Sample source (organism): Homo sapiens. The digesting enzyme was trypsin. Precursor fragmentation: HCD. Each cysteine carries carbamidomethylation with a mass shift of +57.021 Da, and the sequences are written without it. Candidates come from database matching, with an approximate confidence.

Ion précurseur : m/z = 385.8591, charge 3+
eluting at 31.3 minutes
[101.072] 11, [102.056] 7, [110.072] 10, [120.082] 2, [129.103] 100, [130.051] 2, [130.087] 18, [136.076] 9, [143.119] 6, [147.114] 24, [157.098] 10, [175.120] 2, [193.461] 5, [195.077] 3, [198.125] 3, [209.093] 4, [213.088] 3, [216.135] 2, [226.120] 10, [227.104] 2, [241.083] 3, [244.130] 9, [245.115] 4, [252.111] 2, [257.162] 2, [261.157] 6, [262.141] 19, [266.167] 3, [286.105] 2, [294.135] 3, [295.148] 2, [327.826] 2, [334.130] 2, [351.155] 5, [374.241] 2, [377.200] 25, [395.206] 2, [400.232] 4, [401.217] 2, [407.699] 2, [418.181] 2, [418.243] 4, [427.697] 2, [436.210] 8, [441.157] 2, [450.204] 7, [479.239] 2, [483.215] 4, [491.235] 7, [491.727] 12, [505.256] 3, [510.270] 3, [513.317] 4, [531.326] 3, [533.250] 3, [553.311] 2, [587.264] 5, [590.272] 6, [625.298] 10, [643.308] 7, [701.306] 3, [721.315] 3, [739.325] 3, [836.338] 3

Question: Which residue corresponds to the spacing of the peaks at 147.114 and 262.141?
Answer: The observed gap, 115.027, agrees with the residue mass of aspartate (D), 115.027.

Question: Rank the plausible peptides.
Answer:
#1 GVQGLNHGMDK, 99%

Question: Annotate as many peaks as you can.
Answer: 101.072 imm(Q) | 110.072 imm(H) | 129.103 a2 | 130.087 y1-NH3 | 147.114 y1 | 157.098 b2 | 244.130 y2-H2O | 245.115 y2-NH3 | 252.111 internal NH | 257.162 a3 | 262.141 y2 | 294.135 y5 2+ | 351.155 y6 2+ | 407.699 y7 2+ | 427.697 y8-NH3 2+ | 436.210 y8 2+ | 441.157 internal HGMD | 450.204 y4 | 491.235 y9-H2O 2+ | 491.727 y9-NH3 2+ | 587.264 y5 | 701.306 y6

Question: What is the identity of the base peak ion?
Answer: The ion at m/z 129.103 is a2, corresponding to the first 2 residues (GV), charge 1+, minus CO.

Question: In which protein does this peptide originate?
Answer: Suprabasin (SBSN, Q6UWP8), residues 86 to 96.